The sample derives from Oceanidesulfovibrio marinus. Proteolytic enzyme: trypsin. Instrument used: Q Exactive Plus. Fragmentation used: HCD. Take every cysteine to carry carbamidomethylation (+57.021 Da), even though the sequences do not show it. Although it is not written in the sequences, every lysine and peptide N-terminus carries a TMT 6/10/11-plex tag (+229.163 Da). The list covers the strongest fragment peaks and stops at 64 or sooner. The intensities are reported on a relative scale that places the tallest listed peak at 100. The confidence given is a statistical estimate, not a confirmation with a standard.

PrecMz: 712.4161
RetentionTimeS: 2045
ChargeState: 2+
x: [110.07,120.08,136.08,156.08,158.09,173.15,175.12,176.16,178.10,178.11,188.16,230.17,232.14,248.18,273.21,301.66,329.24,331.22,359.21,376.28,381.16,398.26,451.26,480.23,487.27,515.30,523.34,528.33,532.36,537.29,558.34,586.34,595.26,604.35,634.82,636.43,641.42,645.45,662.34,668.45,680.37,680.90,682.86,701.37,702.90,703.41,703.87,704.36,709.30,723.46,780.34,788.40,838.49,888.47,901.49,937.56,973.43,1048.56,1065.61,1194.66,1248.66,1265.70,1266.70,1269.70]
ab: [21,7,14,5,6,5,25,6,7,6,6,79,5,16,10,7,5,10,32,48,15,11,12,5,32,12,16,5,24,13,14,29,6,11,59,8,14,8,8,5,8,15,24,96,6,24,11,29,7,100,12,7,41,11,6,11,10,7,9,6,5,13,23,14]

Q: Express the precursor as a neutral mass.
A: The value is 1422.818 Da, the product of (m/z − 1.00728) and 2.

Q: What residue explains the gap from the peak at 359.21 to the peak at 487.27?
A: Gap of 128.06 observed, consistent with residue mass 128.06 for glutamine (Q).

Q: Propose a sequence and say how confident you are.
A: EQVN[Deamidated]SLFK
Est. probability: 0.99

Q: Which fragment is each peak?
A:
immonium F	120.08
tag ion	230.17
a1	331.22
b1	359.21
y1	376.28
b2	487.27
y2	523.34
a3	558.34
b3	586.34
y3	636.43
b4	701.37
p-H2O^2	703.41
y4	723.46
b5	788.40
y5	838.49
b6	901.49
y6	937.56
b7	1048.56
y7	1065.61

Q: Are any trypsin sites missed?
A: None were missed.

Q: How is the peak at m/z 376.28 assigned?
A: m/z 376.28, ion y1, the last residue (K), charge 1+.

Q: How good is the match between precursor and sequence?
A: The calculated m/z comes out at 712.4135, for an error of +3.7 ppm.

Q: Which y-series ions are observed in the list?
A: y1, y2, y3, y4, y5, y6 and y7.